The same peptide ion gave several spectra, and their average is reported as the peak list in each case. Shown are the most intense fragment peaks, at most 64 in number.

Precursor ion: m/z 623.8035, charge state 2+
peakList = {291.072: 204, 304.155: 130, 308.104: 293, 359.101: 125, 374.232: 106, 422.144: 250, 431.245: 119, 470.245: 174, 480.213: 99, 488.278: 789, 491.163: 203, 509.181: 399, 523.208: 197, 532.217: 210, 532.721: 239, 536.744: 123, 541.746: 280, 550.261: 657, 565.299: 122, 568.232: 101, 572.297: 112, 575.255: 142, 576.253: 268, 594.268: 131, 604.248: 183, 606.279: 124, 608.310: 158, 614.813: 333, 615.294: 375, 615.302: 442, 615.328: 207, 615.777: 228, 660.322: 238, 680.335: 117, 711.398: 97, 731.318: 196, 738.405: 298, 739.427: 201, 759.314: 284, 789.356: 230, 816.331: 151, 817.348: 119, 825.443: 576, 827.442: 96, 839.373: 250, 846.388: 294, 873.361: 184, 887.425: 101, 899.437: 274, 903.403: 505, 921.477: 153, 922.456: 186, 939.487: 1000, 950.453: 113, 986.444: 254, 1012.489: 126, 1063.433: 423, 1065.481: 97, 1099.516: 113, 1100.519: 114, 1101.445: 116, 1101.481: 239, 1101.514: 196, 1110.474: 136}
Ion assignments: 308.104 (b2+), 374.232 (y3+), 422.144 (b3+), 431.245 (y4+), 470.245 (y9++), 488.278 (y5+), 491.163 (b4-H2O+), 509.181 (b4+), 541.746 (b10-H2O++), 550.261 (y10++), 604.248 (b5-H2O+), 608.310 (y6-NH3+), 614.813 (prec-H2O++), 615.294 (prec-NH3++), 731.318 (a6+), 738.405 (y7+), 759.314 (b6+), 816.331 (b7+), 817.348 (b7+ M+1), 825.443 (y8+), 873.361 (b8+), 921.477 (y9-H2O+), 922.456 (y9-NH3+), 939.487 (y9+), 986.444 (b9+), 1099.516 (y10+), 1100.519 (b10+)
Proposed peptide: FC(+57.02)NSLHGGLNK, 0.99
Share of listed intensity explained: 53%
Order not shown by the fragments: L5-H6

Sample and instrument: The origin of the sample is Zea mays. Method used for fragmentation: CID.